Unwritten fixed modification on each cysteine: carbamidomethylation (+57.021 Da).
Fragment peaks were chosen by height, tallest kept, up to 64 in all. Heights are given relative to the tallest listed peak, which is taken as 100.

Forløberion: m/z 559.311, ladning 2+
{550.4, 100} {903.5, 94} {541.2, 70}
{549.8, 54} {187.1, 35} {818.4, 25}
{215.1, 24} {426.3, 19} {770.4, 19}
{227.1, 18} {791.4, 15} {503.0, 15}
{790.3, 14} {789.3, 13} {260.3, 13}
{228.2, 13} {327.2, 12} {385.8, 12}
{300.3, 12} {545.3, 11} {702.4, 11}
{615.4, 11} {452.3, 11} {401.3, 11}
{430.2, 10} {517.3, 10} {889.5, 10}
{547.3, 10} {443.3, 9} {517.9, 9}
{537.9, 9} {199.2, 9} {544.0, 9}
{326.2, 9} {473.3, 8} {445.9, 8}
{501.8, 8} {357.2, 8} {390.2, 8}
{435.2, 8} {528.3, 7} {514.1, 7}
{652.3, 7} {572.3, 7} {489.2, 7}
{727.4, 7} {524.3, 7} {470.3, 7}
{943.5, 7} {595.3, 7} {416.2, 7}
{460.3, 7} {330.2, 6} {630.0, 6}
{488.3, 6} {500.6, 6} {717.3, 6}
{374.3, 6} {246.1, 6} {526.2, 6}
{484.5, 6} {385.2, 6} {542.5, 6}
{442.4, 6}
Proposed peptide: TLNSSDVLLR (99%)
Modified residues: none | Backbone bonds with an ion: 6 of 9 | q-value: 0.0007 | Protein match: PKZILLA-1 giant polyketide synthase (PKZILLA-1, A0AB34IYJ6) | Location: 36600-36609 | Protein's organism: Prymnesium parvum | Precursor neutral mass: 1116.607 Da | Order taken from the database: T1-L2, D6-V7
What each peak is: [(187.1, "a2"), (215.1, "b2"), (401.3, "y3"), (416.2, "b4"), (452.3, "y8(2+)"), (550.4, "prec-18(2+)"), (615.4, "y5"), (702.4, "y6"), (717.3, "b7"), (789.3, "y7"), (903.5, "y8"), (943.5, "b9")]

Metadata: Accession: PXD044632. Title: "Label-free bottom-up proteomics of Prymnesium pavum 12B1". In terms of species, the sample is from Prymnesium parvum. Conditions of this sample: strain: 12B1; material: lyophilized cell pellet; extract: tryptic peptides (urea/SDS lysate). The peptides come from proteins digested with trypsin. Acquisition: CID on Orbitrap Fusion. Fragment m/z values are accurate only to about 0.5.